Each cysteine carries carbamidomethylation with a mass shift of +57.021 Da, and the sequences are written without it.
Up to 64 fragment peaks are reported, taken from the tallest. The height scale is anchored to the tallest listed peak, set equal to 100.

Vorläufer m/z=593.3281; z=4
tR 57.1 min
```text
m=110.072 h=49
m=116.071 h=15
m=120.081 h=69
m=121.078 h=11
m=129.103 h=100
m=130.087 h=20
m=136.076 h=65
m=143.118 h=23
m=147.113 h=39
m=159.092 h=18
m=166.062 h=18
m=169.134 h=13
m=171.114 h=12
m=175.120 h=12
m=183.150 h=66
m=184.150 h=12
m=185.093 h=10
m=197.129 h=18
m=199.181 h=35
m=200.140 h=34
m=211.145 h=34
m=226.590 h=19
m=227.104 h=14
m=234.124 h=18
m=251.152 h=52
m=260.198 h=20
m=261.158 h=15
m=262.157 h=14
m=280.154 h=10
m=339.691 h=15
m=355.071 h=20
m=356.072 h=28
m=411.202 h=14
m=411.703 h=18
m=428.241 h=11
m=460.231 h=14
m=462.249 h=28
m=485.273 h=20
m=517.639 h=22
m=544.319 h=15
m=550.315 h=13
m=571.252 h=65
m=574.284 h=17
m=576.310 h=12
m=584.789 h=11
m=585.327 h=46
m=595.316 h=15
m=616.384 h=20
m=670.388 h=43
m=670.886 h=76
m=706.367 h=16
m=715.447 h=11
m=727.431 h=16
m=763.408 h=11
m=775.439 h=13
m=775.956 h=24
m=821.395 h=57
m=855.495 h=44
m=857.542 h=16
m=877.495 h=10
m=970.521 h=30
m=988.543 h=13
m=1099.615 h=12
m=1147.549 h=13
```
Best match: LHPGGPFDPLGLAKDPEQGALLK [confident]
Theoretical neutral mass: 2369.2743 Da
Precursor mass error: +3.8 ppm
Cleavages seen: 11 of 22
Precursor neutral mass: 2369.283 Da
Residues whose order the peaks leave open: L1-H2, P3-G5, P9-L10, G11-L12, A13-K14, P16-L21
Peak assignments: 110.072 -> imm(H); 120.081 -> imm(F); 129.103 -> y1-H2O; 130.087 -> y1-NH3; 147.113 -> y1; 251.152 -> b2; 260.198 -> y2; 280.154 -> b6 2+; 411.202 -> b8 2+; 462.249 -> b5; 571.252 -> PGGPFD internal; 585.327 -> y11 2+; 670.388 -> y13 2+; 706.367 -> b7; 821.395 -> b8; 855.495 -> y8; 970.521 -> y9

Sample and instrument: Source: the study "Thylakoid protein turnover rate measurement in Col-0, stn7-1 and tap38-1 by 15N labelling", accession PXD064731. The material is from Arabidopsis thaliana. Experimental condition: strain: Col-0; genotype: wild type; treatment: 15N metabolic labelling. Digestion: trypsin. Fragmentation: HCD; instrument: Orbitrap Exploris 240.